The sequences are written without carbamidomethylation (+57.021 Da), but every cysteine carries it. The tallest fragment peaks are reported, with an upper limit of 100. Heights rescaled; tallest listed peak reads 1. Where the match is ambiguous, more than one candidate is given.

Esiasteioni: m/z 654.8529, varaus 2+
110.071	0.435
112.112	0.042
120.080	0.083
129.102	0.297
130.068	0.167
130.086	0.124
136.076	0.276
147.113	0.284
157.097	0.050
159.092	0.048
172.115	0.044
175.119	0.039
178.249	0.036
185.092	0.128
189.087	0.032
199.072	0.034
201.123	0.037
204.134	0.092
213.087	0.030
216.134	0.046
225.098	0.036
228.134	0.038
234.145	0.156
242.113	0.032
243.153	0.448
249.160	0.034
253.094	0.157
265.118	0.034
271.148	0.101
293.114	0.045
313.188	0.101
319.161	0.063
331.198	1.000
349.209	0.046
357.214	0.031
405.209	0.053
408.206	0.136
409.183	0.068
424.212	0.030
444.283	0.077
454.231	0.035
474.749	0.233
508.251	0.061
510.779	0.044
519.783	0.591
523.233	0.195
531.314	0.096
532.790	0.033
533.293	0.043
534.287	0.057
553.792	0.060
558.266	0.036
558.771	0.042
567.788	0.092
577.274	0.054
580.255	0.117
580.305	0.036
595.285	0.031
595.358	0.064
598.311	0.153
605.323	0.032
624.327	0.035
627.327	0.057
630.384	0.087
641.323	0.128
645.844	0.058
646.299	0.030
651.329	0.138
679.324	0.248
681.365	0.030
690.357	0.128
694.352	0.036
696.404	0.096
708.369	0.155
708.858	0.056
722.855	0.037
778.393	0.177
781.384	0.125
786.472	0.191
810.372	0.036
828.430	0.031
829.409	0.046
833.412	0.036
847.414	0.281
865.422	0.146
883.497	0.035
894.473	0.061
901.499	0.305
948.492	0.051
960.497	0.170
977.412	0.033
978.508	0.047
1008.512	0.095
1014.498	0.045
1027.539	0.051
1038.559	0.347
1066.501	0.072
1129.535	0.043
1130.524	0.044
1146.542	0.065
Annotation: 147.113: y1 +K, 234.145: y2 +S, 331.198: y3 +P, 444.283: y4 +L, 531.314: y5 +S, 630.384: y6 +V, 786.472: y8 +GV, 901.499: y9 +D, 1038.559: y10 +H, 519.783: y10++, 271.148: b2 +(+26)-LM, 408.206: b3 +H, 523.233: b4 +D, 580.255: b5 +G, 679.324: b6 +V, 778.393: b7 +V, 865.422: b8 +S, 978.508: b9 +L, 129.102: y1-H2O, 130.086: y1-NH3, 216.134: y2-H2O, 313.188: y3-H2O, 883.497: y9-H2O, 510.779: y10-H2O++, 847.414: b8-H2O, 424.212: b8-H2O++, 960.497: b9-H2O, 112.112: a1, 243.153: a2, 651.329: a6, 645.844: parent-H2O++, 157.097: int(GV), 185.092: int(PS), 201.123: int(SL), 225.098: int(HD-CO), 253.094: int(HD), 409.183: int(HDGV), 110.071: immonium H
Rank 1: (+26)-LMHDGVVSLPSK, 65%
Observed mass: 1307.691 Da

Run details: Sample: Prevotella intermedia ATCC 25611 = DSM 20706. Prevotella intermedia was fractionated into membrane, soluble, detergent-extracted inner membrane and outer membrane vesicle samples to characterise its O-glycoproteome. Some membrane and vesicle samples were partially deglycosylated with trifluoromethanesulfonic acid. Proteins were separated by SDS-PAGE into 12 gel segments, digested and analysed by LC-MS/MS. Recorded for this sample: strain: ATCC 25611. The digestion used trypsin. Acquisition was done on Orbitrap Fusion Lumos.